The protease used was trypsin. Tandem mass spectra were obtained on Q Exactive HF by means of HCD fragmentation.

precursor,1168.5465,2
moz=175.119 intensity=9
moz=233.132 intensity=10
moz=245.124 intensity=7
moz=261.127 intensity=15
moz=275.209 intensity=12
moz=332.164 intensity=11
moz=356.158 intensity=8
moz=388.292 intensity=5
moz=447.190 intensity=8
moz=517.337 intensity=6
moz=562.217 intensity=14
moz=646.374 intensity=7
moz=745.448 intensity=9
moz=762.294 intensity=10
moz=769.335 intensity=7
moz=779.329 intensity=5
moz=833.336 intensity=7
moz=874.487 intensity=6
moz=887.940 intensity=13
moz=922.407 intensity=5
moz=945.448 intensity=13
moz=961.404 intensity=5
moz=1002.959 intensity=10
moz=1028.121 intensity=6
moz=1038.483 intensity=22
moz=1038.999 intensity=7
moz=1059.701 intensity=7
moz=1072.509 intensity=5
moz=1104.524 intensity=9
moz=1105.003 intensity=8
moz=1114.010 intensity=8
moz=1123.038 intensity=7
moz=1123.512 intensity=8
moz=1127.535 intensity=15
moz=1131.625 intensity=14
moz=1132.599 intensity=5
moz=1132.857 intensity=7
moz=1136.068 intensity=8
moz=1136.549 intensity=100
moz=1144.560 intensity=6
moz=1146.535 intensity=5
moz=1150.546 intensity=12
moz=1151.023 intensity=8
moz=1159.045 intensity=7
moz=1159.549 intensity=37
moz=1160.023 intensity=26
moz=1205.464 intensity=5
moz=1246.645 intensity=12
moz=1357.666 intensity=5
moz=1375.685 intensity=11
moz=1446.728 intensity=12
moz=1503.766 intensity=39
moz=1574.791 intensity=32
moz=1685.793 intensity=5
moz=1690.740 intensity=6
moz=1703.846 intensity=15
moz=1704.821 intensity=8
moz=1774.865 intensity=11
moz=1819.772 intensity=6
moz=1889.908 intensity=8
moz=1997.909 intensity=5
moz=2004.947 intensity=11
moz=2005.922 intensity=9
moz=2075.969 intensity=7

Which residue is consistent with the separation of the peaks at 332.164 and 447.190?
Taking the difference yields 115.026, in agreement with aspartate (D), residue mass 115.027.

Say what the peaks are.
y2 275.209
y3 388.292
y4 517.337
y5 646.374
y6 745.448
y7 874.487
y9 1131.625
y10 1246.645
y11 1375.685
y12 1446.728
y13 1503.766
y14 1574.791
y15 1703.846
y16 1774.865
y16^2 887.940
y17 1889.908
y17^2 945.448
y18 2004.947
y18^2 1002.959
y19 2075.969
y19^2 1038.483
b2 261.127
b3 332.164
b4 447.190
b5 562.217
b7 762.294
b8 833.336
b10 961.404
b12 1205.464
b16 1690.740
b17 1819.772
y11-H2O 1357.666
y15-H2O 1685.793
b8-CH4SO 769.335
a2 233.132
prec-CH4SO^2 1136.549
prec-H2O^2 1159.549
prec-NH3^2 1160.023

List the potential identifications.
M(ox)LADDAEAGAEDEKEVEELKK
Reliability: very strong
Also possible: nothing close

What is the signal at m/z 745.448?
m/z 745.448 corresponds to y6, i.e. the last 6 residues (VEELKK), charge 1+.

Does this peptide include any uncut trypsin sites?
2: after K14 and K20.

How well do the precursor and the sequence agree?
The calculated value is m/z 1168.5441, and the resulting error is +2.0 ppm.